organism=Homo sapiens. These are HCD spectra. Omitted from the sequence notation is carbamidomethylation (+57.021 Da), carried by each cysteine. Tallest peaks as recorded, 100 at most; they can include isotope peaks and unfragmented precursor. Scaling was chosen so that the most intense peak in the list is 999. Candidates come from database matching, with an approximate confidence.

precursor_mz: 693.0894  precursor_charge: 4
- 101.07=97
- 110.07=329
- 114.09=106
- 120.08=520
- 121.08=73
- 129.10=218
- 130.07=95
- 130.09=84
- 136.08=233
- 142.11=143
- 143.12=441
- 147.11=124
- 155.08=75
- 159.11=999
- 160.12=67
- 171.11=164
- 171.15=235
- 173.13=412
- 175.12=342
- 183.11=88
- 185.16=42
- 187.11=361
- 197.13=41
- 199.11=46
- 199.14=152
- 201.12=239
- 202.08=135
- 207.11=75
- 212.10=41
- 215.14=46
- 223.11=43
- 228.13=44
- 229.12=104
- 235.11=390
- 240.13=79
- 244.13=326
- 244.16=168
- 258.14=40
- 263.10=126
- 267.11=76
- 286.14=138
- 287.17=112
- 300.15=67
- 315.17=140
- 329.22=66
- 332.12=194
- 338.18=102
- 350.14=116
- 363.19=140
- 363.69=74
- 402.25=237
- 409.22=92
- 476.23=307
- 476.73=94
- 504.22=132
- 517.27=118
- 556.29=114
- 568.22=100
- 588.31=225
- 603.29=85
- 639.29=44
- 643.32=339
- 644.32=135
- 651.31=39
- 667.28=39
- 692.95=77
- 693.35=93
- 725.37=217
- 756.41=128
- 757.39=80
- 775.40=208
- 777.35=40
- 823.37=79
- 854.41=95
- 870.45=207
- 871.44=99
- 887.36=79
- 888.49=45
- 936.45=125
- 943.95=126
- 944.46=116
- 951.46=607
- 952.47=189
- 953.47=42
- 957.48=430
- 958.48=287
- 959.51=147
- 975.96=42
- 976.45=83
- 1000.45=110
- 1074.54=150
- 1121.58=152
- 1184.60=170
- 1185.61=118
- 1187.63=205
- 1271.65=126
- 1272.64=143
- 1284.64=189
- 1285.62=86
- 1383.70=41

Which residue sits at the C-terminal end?
Arginine, i.e. R.

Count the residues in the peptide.
It contains 25 residues.

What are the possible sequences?
SVGLDFSLPGM(ox)EHVYGIPEHADNLR
Reliability: confident

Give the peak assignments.
159.11 a2; 951.46 y8; 120.08 immonium F; 187.11 b2; 175.12 y1; 110.07 immonium H; 244.13 b3; 476.23 y8++; 402.25 y3; 136.08 immonium Y; 588.31 y5; 725.37 y6; 332.12 internal DFS-H2O; 952.47 y8 iso1; 1284.64 y11; 1121.58 y10; 363.19 y6++; 286.14 internal GLD; 517.27 y4; 350.14 internal DFS; 568.22 internal PGM(ox)EH; 854.41 y7; 476.73 y8++ iso1; 976.45 y17++ iso1; 363.69 y6++ iso1; 121.08 immonium F iso1; 160.12 a2 iso1; 953.47 y8 iso2; 975.96 y17++; 1383.70 y12